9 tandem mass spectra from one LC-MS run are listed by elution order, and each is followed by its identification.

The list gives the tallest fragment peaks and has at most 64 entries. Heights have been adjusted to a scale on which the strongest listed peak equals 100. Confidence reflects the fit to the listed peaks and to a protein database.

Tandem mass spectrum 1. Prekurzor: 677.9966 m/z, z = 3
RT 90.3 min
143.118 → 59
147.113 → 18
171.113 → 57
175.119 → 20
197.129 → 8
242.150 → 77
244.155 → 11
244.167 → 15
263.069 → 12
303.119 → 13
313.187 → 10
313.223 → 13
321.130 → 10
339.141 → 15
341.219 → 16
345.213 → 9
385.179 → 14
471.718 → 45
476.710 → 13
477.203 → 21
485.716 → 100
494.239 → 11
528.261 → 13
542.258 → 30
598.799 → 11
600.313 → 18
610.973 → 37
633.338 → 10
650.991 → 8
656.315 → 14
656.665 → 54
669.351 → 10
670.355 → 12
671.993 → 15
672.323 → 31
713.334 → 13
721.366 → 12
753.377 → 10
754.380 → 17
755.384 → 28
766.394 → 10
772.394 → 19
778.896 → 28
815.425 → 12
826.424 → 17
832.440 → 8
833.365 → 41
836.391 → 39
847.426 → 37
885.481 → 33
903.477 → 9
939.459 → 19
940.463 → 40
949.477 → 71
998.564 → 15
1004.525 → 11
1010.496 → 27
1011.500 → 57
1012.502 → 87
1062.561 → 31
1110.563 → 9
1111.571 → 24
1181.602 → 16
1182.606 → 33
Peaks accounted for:
175.12 y1 +R
494.24 y4 +AM(ox)T
721.37 y6 +NL
836.39 y7 +D
949.48 y8 +L
1062.56 y9 +I
600.31 y10++ +H
778.90 y14++
847.43 y15++ +H
610.97 y16+++ +H
339.14 b3 +NSH
833.37 b8
485.72 b9++ +H
542.26 b10++ +I
598.80 b11++ +L
656.32 b12++ +D
713.33 b13++ +N
772.39 y7-CH4SO
885.48 y8-CH4SO
998.56 y9-CH4SO
1181.60 y10-H2O
815.43 y15-CH4SO++
321.13 b3-H2O
476.71 b9-H2O++
656.67 precursor-CH4SO+++
671.99 precursor-H2O+++
672.32 precursor-NH3+++
Top hit: NSHHSQAAHILDNLAM(ox)TR
Confidence: very strong, 99%
Explained intensity: 47%
Backbone bonds with an ion: 11 of 17
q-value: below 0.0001
Protein: Nuclear pore complex protein Nup154 (Nup154, Q9V463)
Residues whose order the peaks leave open: N1-S2, S5-A8, A15-T17

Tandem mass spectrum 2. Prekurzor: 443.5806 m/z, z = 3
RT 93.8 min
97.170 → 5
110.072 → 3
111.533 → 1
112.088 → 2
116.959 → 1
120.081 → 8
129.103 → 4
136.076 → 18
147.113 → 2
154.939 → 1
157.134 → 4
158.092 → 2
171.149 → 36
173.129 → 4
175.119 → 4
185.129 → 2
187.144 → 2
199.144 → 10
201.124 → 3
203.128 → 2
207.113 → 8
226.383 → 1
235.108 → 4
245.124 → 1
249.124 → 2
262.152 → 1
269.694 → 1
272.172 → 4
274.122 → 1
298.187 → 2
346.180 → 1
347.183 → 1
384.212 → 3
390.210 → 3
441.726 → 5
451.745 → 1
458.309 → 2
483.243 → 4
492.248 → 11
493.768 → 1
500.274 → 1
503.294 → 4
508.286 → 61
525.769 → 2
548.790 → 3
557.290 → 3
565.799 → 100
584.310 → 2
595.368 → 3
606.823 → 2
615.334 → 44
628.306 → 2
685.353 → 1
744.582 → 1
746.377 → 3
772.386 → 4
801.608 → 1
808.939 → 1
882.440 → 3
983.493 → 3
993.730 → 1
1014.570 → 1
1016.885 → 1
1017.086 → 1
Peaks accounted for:
175.12 y1 +R
262.15 y2 +S
390.21 y3 +Q
503.29 y4 +L
746.38 y6 +NE
451.75 y7++ +R
508.29 y8++ +L
565.80 y9++ +D
615.33 y10++ +V
199.14 b2 +VV
158.09 y1-NH3
245.12 y2-NH3
557.29 y9-NH3++
606.82 y10-NH3++
171.15 a2
112.09 immonium R-NH3
Top hit: VVDLRNELQSR
Confidence: very strong, 99%
Explained intensity: 66%
Backbone bonds with an ion: 9 of 10
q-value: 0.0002
Residues whose order the peaks leave open: N6-E7

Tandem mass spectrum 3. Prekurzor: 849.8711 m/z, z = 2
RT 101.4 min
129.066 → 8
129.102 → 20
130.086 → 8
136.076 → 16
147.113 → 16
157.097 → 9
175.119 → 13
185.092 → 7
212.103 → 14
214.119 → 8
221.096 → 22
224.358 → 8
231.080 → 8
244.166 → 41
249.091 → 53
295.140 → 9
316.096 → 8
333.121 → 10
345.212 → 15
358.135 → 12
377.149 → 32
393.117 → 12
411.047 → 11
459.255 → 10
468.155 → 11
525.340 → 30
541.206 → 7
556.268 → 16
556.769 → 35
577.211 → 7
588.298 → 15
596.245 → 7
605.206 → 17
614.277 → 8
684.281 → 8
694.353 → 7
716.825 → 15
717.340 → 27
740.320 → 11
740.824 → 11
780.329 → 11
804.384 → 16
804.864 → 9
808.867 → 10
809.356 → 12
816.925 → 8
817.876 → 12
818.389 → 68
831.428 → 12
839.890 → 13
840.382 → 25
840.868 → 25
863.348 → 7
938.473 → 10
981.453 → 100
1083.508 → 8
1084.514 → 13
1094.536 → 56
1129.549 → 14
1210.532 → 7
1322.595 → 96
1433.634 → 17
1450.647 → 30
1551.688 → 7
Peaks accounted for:
147.11 y1 +K
244.17 y2 +P
345.21 y3 +T
459.26 y4 +N
588.30 y5 +E
717.34 y6 +E
818.39 y7 +T
981.45 y8 +Y
1094.54 y9 +L
1322.60 y10 +C(nem)
1450.65 y11 +Q
1551.69 y12 +T
249.09 b2 +M(ox)T
377.15 b3 +Q
605.21 b4 +C(nem)
129.10 y1-H2O
130.09 y1-NH3
1433.63 y11-NH3
716.83 y11-H2O++
185.09 b2-CH4SO
231.08 b2-H2O
541.21 b4-CH4SO
863.35 b6-H2O
221.10 a2
577.21 a4
817.88 precursor-CH4SO++
840.87 precursor-H2O++
136.08 immonium Y
Top hit: M(ox)TQC(nem)LYTEENTPK
Confidence: very strong, 99%
Explained intensity: 64%
Backbone bonds with an ion: 12 of 12
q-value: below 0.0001
Protein: Phosphoribosylformylglycinamidine synthase (Pfas, P35421)
Residues whose order the peaks leave open: none

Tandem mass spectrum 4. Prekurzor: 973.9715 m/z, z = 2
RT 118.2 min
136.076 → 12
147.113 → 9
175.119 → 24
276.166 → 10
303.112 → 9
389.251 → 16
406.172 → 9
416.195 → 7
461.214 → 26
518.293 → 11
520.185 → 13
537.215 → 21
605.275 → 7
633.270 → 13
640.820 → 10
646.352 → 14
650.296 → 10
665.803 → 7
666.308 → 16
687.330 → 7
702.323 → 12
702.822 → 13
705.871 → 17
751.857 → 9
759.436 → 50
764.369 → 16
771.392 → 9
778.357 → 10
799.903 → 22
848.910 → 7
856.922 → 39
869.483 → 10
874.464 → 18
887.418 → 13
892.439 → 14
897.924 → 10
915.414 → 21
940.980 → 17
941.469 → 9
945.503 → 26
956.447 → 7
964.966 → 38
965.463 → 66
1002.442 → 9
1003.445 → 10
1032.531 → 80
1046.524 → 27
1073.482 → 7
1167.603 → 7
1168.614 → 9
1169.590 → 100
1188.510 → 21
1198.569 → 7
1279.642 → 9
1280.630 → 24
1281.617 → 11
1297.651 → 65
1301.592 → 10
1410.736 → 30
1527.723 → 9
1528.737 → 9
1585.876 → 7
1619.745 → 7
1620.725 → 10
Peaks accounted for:
175.12 y1 +R
276.17 y2 +T
389.25 y3 +L
518.29 y4 +E
646.35 y5 +Q
759.44 y6 +I
874.46 y7 +D
945.50 y8 +A
1032.53 y9 +S
1169.59 y10 +H
1297.65 y11 +Q
1410.74 y12 +I
705.87 y12++
771.39 y13++ +M
799.90 y14++ +G
856.92 y15++ +N
892.44 y16++ +A
406.17 b4
537.22 b5 +M
650.30 b6 +I
778.36 b7 +Q
915.41 b8 +H
1002.44 b9 +S
1073.48 b10 +A
1188.51 b11 +D
1301.59 b12 +I
1279.64 y11-H2O
1280.63 y11-NH3
640.82 y11-NH3++
520.19 b5-NH3
633.27 b6-NH3
887.42 a8
964.97 precursor-H2O++
965.46 precursor-NH3++
303.11 internal NGM
416.20 internal NGMI
136.08 immonium Y
1003.45 b9 13C
Top hit: YANGMIQHSADIQELTR
Confidence: very strong, 99%
Explained intensity: 76%
Backbone bonds with an ion: 16 of 16
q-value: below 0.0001
Protein: Nucleoprotein TPR (Mgtor, A1Z8P9)
Residues whose order the peaks leave open: none

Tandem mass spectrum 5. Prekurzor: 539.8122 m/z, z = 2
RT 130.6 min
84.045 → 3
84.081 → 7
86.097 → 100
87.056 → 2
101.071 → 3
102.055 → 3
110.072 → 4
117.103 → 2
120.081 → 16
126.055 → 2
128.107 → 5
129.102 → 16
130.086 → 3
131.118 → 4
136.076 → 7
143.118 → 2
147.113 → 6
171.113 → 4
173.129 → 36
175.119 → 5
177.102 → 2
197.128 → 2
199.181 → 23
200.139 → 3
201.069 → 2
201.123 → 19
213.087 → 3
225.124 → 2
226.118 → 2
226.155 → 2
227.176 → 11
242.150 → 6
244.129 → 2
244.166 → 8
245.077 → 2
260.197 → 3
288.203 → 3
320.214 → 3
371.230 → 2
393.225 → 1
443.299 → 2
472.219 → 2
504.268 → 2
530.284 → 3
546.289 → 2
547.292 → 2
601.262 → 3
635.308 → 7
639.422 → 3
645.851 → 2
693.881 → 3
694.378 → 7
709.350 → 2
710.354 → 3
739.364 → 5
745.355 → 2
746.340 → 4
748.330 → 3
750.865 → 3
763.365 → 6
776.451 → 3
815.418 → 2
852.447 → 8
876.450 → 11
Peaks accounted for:
147.11 y1 +K
739.36 y7
852.45 y8 +L
227.18 b2 +IL
129.10 y1-H2O
130.09 y1-NH3
199.18 a2
143.12 internal LG-CO
171.11 internal LG
371.23 internal LLGS
84.08 immonium K-NH3
86.10 immonium L/I
120.08 immonium F
Top hit: ILLGSDFVSK
Confidence: strong, 90%
Explained intensity: 48%
Backbone bonds with an ion: 3 of 9
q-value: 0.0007
Protein: HEAT repeat-containing protein 1 homolog (Heatr1, Q9VM75)
Residues whose order the peaks leave open: G4-S9

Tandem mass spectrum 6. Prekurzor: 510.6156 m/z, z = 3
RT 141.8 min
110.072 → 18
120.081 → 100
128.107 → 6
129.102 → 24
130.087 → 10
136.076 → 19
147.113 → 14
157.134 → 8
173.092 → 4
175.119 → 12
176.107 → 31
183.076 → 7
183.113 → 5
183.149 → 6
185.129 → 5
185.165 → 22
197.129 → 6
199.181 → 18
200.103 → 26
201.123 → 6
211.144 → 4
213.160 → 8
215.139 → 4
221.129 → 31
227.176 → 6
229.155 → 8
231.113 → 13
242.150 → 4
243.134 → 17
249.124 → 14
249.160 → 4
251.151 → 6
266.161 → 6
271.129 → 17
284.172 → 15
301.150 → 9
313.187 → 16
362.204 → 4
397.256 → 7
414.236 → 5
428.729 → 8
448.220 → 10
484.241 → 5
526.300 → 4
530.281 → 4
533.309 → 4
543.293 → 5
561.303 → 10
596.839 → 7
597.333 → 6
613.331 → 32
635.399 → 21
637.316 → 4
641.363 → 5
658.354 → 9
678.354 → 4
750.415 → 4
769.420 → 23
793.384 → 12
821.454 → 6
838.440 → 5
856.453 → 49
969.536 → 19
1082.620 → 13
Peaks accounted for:
147.11 y1 +K
284.17 y2 +H
397.26 y3 +L
526.30 y4 +E
613.33 y5 +S
769.42 y7 +GV
856.45 y8 +S
428.73 y8++
969.54 y9 +L
1082.62 y10 +L
641.36 y12++ +AQ
249.12 b2 +FT
448.22 b4 +AQ
561.30 b5 +L
129.10 y1-H2O
130.09 y1-NH3
266.16 y2-H2O
838.44 y8-H2O
596.84 y11-H2O++
597.33 y11-NH3++
231.11 b2-H2O
543.29 b5-H2O
221.13 a2
533.31 a5
173.09 internal TA
183.11 internal LS-H2O
199.18 internal LL-CO
200.10 internal AQ
201.12 internal LS
215.14 internal EL-CO
227.18 internal LL
242.15 internal QL
243.13 internal EL
251.15 internal LH
301.15 internal TAQ
313.19 internal AQL
414.24 internal TAQL
110.07 immonium H
120.08 immonium F
Top hit: FTAQLLSGVSELHK
Confidence: very strong, 99%
Explained intensity: 71%
Backbone bonds with an ion: 10 of 13
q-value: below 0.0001
Protein: Mitogen-activated protein kinase kinase kinase 4 (Mekk1, Q95YH7)
Residues whose order the peaks leave open: F1-T2, A3-Q4, G8-V9

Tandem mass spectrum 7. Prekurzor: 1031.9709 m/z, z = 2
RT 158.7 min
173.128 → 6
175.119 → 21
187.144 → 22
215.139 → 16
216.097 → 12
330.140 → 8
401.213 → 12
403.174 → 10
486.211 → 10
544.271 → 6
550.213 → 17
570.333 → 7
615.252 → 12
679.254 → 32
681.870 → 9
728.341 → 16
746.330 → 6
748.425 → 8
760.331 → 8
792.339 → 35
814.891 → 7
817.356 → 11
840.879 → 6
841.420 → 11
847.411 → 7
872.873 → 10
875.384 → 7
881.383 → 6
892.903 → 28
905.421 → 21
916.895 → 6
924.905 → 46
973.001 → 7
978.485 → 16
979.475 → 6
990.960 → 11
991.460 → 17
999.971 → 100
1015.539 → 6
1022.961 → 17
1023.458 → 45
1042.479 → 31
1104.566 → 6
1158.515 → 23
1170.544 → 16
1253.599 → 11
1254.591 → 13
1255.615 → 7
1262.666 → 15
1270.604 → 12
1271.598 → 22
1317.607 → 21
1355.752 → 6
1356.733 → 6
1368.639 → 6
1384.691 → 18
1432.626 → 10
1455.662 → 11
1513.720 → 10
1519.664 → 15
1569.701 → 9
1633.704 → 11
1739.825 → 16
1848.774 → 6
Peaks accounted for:
175.12 y1 +R
403.17 y2 +C(nem)
550.21 y3 +M(ox)
679.25 y4 +E
792.34 y5 +I
905.42 y6 +I
1042.48 y7 +H
1170.54 y8 +Q
1317.61 y9 +F
1432.63 y10 +D
1519.66 y11 +S
760.33 y11++
1633.70 y12 +N
817.36 y12++
881.38 y13++ +Q
1848.77 y14 +S
924.91 y14++
215.14 b2 +TL
544.27 b5 +SQN
746.33 b7 +SD
1158.52 b10 +FQH
1271.60 b11 +I
1384.69 b12 +I
1513.72 b13 +E
486.21 y3-CH4SO
615.25 y4-CH4SO
728.34 y5-CH4SO
841.42 y6-CH4SO
978.49 y7-CH4SO
1368.64 y10-CH4SO
1455.66 y11-CH4SO
1569.70 y12-CH4SO
872.87 y13-NH3++
892.90 y14-CH4SO++
875.38 b8-H2O
1253.60 b11-H2O
1254.59 b11-NH3
187.14 a2
999.97 precursor-CH4SO++
1022.96 precursor-H2O++
1023.46 precursor-NH3++
216.10 internal SQ
330.14 internal SQN
Top hit: TLSQNSDFQHIIEM(ox)C(nem)R
Confidence: very strong, 99%
Explained intensity: 81%
Backbone bonds with an ion: 14 of 15
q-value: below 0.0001
Residues whose order the peaks leave open: T1-L2

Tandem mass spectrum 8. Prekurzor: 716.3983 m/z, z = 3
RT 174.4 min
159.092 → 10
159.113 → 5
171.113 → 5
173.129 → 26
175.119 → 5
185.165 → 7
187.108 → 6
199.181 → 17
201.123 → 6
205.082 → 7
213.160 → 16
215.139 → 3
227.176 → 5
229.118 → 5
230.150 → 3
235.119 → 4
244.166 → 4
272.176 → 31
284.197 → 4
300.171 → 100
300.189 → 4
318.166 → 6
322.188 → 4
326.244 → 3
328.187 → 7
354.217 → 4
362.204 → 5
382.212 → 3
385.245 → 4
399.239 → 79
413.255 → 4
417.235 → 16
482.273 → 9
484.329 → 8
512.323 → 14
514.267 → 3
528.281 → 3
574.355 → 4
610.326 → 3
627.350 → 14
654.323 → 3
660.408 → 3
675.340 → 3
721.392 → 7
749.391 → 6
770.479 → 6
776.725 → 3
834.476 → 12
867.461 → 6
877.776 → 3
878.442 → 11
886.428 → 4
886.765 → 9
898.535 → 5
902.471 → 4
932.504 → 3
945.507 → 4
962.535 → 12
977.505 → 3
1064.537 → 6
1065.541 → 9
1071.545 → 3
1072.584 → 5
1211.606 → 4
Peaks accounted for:
362.20 y4
574.36 y6 +VL
721.39 y7 +M(ox)
834.48 y8 +L
962.54 y9 +Q
932.50 y17++
171.11 b2 +GL
284.20 b3 +I
385.25 b4 +T
660.41 b6 +KF
1072.58 b10
201.12 y2-NH3
770.48 y8-CH4SO
898.54 y9-CH4SO
945.51 y9-NH3
528.28 b10-NH3++
Top hit: GLITKFPSNNLQLM(ox)VLSGAK
Confidence: strong, 90%
Explained intensity: 15%
Backbone bonds with an ion: 10 of 19
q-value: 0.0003
Protein: DNA-directed RNA polymerase I subunit RPA1 (RpI1, P91875)
Residues whose order the peaks leave open: G1-L2, K5-F6, P7-N10, V15-L16, S17-K20

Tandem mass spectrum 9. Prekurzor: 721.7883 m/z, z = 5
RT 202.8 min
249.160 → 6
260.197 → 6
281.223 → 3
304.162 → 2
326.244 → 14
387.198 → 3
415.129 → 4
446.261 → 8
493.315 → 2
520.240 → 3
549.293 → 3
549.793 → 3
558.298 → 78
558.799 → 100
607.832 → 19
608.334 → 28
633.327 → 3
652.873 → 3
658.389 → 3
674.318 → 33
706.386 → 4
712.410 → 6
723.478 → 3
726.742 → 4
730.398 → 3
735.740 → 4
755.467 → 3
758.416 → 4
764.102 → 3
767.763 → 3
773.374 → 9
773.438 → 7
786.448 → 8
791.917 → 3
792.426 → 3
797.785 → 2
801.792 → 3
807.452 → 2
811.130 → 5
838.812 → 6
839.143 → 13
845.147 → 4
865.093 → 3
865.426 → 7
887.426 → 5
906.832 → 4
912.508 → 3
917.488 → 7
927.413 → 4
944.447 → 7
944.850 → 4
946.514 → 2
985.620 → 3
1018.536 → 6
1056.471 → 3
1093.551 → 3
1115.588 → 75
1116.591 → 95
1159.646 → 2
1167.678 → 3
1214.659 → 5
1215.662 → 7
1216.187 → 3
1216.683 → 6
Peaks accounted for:
260.20 y2 +IK
446.26 y4 +GE
674.32 y5 +C(nem)
387.20 y6++ +V
887.43 y7 +N
944.45 y8 +G
520.24 b4
633.33 b5 +I
1167.68 b10
652.87 b11++ +H
791.92 b13++ +YD
912.51 b15++ +LK
735.74 b19+++
1159.65 b20++ +L
773.44 b20+++
1216.19 b21++ +L
811.13 b21+++
906.83 b24+++ +TEG
944.85 b25+++ +N
1056.47 y9-NH3
249.16 a2
792.43 b13++ 13C
1216.68 b21++ 13C
Top hit: YLNEIKPPVIHYDLKPGNILLTEGNVC(nem)GEIK
Confidence: very strong, 99%
Explained intensity: 18%
Backbone bonds with an ion: 15 of 30
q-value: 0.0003
Residues whose order the peaks leave open: Y1-E4, K6-I10, Y12-D13, L14-K15, P16-I19, T22-E23, G28-E29, I30-K31

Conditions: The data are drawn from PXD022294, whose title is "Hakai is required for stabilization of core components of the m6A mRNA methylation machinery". organism=Drosophila melanogaster. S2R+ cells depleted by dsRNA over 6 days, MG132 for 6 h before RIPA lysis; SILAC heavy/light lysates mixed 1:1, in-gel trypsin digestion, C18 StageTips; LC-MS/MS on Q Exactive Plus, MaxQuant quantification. Sample details: strain: S2R+; material: cells; genotype: control knockdown (lacZ dsRNA). Enzyme used for proteolysis: trypsin. The fragmentation method was HCD, and the measurements were made on Q Exactive Plus.